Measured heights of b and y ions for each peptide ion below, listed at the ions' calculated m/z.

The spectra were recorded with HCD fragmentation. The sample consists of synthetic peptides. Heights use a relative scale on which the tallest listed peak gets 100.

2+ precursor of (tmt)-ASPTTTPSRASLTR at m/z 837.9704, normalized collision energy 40
175.119 68 y1
276.167 9 y2
301.207 100 b1
388.239 79 b2
389.251 10 y3
476.283 6 y4
547.320 15 y5
564.814 6 b9²⁺
586.340 14 b4
643.849 4 b11²⁺
644.354 12 y12²⁺
687.387 22 b5
687.870 6 y13²⁺
700.391 10 b12²⁺
750.915 11 b13²⁺
788.435 34 b6
887.506 7 y8
972.520 6 b8
1287.702 8 y12
1500.822 15 b13

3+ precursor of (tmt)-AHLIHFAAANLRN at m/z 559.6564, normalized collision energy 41
133.061 4 y1
219.637 6 b2²⁺
276.179 8 b3²⁺
289.162 2 y2
301.207 22 b1
332.721 3 b4²⁺
401.250 18 b5²⁺
402.246 3 y3
438.266 100 b2
474.784 5 b6²⁺
507.267 2 y9²⁺
510.303 4 b7²⁺
516.289 3 y4
545.822 3 b8²⁺
551.350 87 b3
587.326 7 y5
658.363 15 y6
664.434 52 b4
729.400 33 y7
801.493 1 b5
876.469 24 y8
1013.528 6 y9

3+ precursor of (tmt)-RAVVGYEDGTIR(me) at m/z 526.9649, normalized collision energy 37
189.135 86 y1
193.639 14 b1²⁺
229.158 15 b2²⁺
278.692 16 b3²⁺
302.219 13 y2
328.226 12 b4²⁺
356.737 30 b5²⁺
386.271 3 b1
403.266 7 y3
434.214 1 y7²⁺
438.269 22 b6²⁺
457.308 3 b2
460.288 100 y4
502.790 35 b7²⁺
556.377 10 b3
560.303 88 b8²⁺
575.315 61 y5
588.814 30 b9²⁺
639.338 32 b10²⁺
655.445 4 b4
695.880 9 b11²⁺
704.357 44 y6
712.467 8 b5
867.421 10 y7
875.530 5 b6
924.442 26 y8
1004.573 1 b7
1023.511 5 y9
1119.600 2 b8
1122.579 2 y10
1176.621 2 b9
1193.616 2 y11
1277.669 3 b10

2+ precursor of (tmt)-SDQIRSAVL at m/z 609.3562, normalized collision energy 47
132.102 6 y1
231.170 12 y2
317.202 14 b1
415.240 23 b5²⁺
432.229 85 b2
458.756 7 b6²⁺
494.275 6 b7²⁺
545.341 10 y5
560.288 100 b3
658.425 4 y6
673.372 30 b4
786.483 21 y7
901.510 6 y8

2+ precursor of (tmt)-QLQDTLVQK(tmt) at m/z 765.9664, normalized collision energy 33
358.229 100 b1
376.276 55 y1
471.313 46 b2
504.334 75 y2
599.371 32 b3
603.403 40 y3
714.398 90 b4
716.487 20 y4
815.446 28 b5
817.534 65 y5
928.530 36 b6
932.561 28 y6
1027.599 35 b7
1060.620 26 y7
1155.657 12 b8
1173.704 33 y8

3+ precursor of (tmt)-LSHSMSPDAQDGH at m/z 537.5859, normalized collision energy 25
156.077 34 y1
213.098 20 y2
284.176 53 b3²⁺
327.692 100 b4²⁺
328.125 14 y3
343.254 5 b1
370.154 34 y7²⁺
393.212 12 b5²⁺
413.670 8 y8²⁺
430.286 19 b2
436.729 29 b6²⁺
456.184 4 y4
485.255 2 b7²⁺
527.221 28 y5
542.768 17 b8²⁺

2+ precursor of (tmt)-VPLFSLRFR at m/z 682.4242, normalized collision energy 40
175.119 20 y1
322.187 10 y2
329.239 100 b1
413.240 1 y6²⁺
426.291 4 b2
469.782 1 y7²⁺
478.288 2 y3
518.309 21 y8²⁺
521.834 7 b7²⁺
539.375 11 b3
591.373 1 y4
678.405 4 y5
686.444 10 b4
773.476 10 b5
825.473 5 y6
886.560 4 b6
938.557 3 y7
1035.610 55 y8
1042.661 1 b7

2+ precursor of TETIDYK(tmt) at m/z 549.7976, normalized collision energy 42
231.098 92 b2
332.145 21 b3
376.276 66 y1
539.339 100 y2
654.366 96 y3
767.450 16 y4
868.498 15 y5

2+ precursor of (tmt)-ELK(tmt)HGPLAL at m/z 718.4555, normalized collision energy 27
359.213 8 b1
413.276 6 y4
470.297 9 y5
472.297 5 b2
483.810 26 b4²⁺
512.321 21 b5²⁺
539.353 2 y8²⁺
560.848 6 b6²⁺
607.356 12 y6
617.390 55 b7²⁺
652.908 100 b8²⁺
829.555 11 b3
964.614 4 y7
966.614 12 b4
1023.635 6 b5
1077.698 4 y8

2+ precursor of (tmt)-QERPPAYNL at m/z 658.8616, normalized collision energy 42
132.102 8 y1
246.145 15 y2
358.229 64 b1
370.716 8 b4²⁺
409.208 8 y3
419.243 10 b5²⁺
454.761 26 b6²⁺
487.271 51 b2
536.293 28 b7²⁺
577.298 15 y5
593.314 21 b8²⁺
643.372 23 b3
674.351 100 y6
830.452 18 y7
908.515 10 b6
959.495 18 y8
1071.578 5 b7
1185.621 3 b8

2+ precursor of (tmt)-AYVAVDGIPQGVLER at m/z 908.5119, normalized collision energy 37
175.119 31 y1
301.207 49 b1
304.162 3 y2
417.246 4 y3
464.271 58 b2
563.339 44 b3
573.336 6 y5
634.376 39 b4
701.394 2 y6
733.445 15 b5
798.447 36 y7
848.472 38 b6
905.493 37 b7
911.531 3 y8
968.552 100 y9
1018.577 29 b8
1083.579 18 y10
1182.648 15 y11
1253.685 31 y12
1300.710 1 b11
1352.753 15 y13
1515.817 13 y14
1641.905 3 b14

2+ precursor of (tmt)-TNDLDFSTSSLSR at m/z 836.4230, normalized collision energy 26
175.119 19 y1
262.151 4 y2
331.218 15 b1
375.235 2 y3
445.261 8 b2
462.267 3 y4
549.299 3 y5
560.288 98 b3
673.372 10 b4
737.379 8 y7
788.399 95 b5
884.447 100 y8
935.467 11 b6
999.474 12 y9
1022.499 8 b7
1112.558 67 y10
1123.547 5 b8
1210.579 7 b9
1227.585 6 y11
1341.628 13 y12
1410.695 4 b11

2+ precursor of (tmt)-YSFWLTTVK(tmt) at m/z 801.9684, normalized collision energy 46
376.276 71 y1
393.234 74 b1
475.344 25 y2
480.266 100 b2
576.392 18 y3
627.334 76 b3
677.440 20 y4
790.524 8 y5
813.413 33 b4
926.497 16 b5
976.603 5 y6
1027.545 5 b6

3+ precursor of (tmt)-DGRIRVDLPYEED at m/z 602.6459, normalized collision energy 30
134.045 15 y1
263.087 8 y2
279.664 4 b3²⁺
345.197 27 b1
392.130 3 y3
414.256 3 b5²⁺
463.790 2 b6²⁺
521.304 100 b7²⁺
555.193 2 y4
577.846 19 b8²⁺
626.372 4 b9²⁺
652.246 13 y5
707.904 18 b10²⁺
731.370 9 y12²⁺
765.330 19 y6
772.425 28 b11²⁺
836.946 4 b12²⁺